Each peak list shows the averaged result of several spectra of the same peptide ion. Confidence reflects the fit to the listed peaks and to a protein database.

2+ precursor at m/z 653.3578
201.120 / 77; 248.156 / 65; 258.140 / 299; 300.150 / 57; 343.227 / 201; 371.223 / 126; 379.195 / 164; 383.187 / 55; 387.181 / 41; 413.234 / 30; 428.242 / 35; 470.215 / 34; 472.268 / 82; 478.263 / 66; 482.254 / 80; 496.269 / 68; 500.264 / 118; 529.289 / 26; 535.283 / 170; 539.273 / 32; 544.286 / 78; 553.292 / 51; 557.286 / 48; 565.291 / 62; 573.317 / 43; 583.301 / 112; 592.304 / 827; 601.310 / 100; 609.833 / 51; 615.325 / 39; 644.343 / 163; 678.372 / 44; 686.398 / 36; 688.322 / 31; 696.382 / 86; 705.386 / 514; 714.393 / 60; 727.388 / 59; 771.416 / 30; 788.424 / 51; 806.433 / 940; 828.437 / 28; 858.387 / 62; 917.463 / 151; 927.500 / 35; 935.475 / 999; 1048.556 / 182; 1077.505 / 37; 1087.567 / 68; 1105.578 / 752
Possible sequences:
#1 SLGLETLGGVMTK (99%)
Order taken from the database: T12-K13
Peak annotations: 248.156 is y2+, 379.195 is y3+, 478.263 is y4+, 535.283 is y5+, 592.304 is y6+, 705.386 is y7+, 806.433 is y8+, 935.475 is y9+, 1048.556 is y10+, 1105.578 is y11+, 553.292 is y11++, 609.833 is y12++, 201.120 is b2+, 258.140 is b3+, 371.223 is b4+, 500.264 is b5+, 601.310 is b6+, 714.393 is b7+, 771.416 is b8+, 828.437 is b9+, 927.500 is b10+, 788.424 is y8-H2O+, 917.463 is y9-H2O+, 1087.567 is y11-H2O+, 544.286 is y11-H2O++, 482.254 is b5-H2O+, 583.301 is b6-H2O+, 696.382 is b7-H2O+, 343.227 is a4+, 472.268 is a5+, 573.317 is a6+, 686.398 is a7+, 644.343 is parent-H2O++, 300.150 is internal GLE, 413.234 is internal LGLE

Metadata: Material from Zea mays was analysed. The fragments were produced by CID.